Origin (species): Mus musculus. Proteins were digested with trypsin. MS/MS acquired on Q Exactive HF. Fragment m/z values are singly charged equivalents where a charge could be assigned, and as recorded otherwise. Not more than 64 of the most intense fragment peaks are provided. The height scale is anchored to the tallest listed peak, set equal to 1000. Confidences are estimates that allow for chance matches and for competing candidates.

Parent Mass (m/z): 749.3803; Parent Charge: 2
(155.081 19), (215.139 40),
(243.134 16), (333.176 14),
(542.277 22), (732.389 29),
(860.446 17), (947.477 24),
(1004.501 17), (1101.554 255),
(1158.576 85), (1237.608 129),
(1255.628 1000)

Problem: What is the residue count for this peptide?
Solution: A total of 16 residues.

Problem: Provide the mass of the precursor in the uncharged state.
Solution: That works out to 1496.746 Da: (m/z − 1.00728) × 2.

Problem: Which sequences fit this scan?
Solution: ELPGPGSQLGGTAGEK [near certain]

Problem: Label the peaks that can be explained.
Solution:
- y3, 333.176
- y8, 732.389
- y9, 860.446
- y10, 947.477
- y11, 1004.501
- y12, 1101.554
- y13, 1158.576
- y14, 1255.628
- b2, 243.134
- y12-H2O²⁺, 542.277
- y14-H2O, 1237.608
- a2, 215.139
- internal PG, 155.081

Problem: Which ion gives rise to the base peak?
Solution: For m/z 1255.628, the assignment is y14: the last 14 residues (PGPGSQLGGTAGEK), charge 1+.

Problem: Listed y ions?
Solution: y3, y8, y9, y10, y11, y12, y13 and y14.

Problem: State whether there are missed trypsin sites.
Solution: No missed sites.